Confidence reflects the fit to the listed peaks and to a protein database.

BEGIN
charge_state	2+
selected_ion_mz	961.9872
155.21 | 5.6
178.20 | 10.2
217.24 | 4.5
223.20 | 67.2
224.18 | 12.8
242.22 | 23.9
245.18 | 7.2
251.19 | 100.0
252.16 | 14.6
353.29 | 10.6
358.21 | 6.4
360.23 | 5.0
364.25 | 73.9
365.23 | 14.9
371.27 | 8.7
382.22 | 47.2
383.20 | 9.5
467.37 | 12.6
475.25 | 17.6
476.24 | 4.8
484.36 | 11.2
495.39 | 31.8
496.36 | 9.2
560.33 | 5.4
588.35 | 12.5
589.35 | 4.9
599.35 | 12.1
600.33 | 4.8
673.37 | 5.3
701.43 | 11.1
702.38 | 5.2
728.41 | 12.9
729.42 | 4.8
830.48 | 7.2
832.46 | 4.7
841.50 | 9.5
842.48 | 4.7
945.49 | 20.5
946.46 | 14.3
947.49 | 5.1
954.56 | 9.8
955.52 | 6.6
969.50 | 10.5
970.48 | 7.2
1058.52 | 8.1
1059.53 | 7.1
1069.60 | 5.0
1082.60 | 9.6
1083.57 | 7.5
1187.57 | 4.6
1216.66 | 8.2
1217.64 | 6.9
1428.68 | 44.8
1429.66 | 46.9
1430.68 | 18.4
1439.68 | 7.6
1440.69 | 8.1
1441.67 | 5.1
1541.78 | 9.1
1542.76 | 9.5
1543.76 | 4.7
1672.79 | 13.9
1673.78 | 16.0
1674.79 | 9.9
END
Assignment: HLMLPDFDLLEDIESK[Label:13C(6)15N(2)] (prob. 99%)
Mods: a heavy SILAC label on K16
Molecular formula: C80[13C]6H135N17[15N]2O28S
Calculated monoisotopic mass: 1921.9587 Da
Share of listed intensity explained: 75%
Backbone bonds with an ion: 13 of 15
Source protein: X-ray repair cross-complementing protein 5 (XRCC5, P13010)
Protein positions: 82-97
Taxon: Homo sapiens
Neutral mass: 1921.960 Da
Residues the ladder does not order: H1-L2, P5-D6
Explained peaks: 155.21 is y1, 242.22 is y2, 371.27 is y3, 484.36 is y4, 599.35 is y5, 728.41 is y6, 841.50 is y7, 954.56 is y8, 1069.60 is y9, 1216.66 is y10, 1428.68 is y12, 1541.78 is y13, 1672.79 is y14, 251.19 is b2, 382.22 is b3, 495.39 is b4, 969.50 is b8, 1082.60 is b9, 1439.68 is b12, 353.29 is y3-H2O, 364.25 is b3-H2O, 223.20 is a2, 467.37 is a4, 365.23 is b3-H2O M+1, 383.20 is b3 M+1, 496.36 is b4 M+1, 600.33 is y5 M+1, 729.42 is y6 M+1, 842.48 is y7 M+1, 955.52 is y8 M+1, 970.48 is b8 M+1, 1083.57 is b9 M+1, 1217.64 is y10 M+1, 1429.66 is y12 M+1, 1440.69 is b12 M+1, 1542.76 is y13 M+1, 1673.78 is y14 M+1

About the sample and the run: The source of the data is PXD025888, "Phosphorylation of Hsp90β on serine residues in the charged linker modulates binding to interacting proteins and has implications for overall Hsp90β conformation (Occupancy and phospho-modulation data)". Sample: Homo sapiens. Analysis was carried out on Orbitrap Fusion. Expect fragment mass errors of up to 0.5 m/z.